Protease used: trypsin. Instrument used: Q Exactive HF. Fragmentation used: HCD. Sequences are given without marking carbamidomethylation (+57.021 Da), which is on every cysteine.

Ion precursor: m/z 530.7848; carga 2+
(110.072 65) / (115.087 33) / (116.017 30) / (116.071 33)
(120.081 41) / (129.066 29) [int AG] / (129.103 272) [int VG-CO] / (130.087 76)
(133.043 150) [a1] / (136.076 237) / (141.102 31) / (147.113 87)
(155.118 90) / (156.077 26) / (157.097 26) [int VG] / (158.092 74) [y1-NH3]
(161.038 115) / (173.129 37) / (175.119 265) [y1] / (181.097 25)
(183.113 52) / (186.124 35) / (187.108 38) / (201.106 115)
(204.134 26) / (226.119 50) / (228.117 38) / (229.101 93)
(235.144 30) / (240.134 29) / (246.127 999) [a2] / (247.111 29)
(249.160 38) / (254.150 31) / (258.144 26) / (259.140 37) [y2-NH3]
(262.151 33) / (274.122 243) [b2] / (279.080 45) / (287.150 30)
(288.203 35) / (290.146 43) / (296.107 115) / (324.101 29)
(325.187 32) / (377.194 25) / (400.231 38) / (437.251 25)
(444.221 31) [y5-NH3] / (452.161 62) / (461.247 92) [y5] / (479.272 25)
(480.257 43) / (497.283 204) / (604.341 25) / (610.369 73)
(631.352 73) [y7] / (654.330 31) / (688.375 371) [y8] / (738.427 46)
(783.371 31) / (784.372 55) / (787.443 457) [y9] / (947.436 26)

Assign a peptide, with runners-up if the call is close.
CIVGVAGGATR, probability 0.99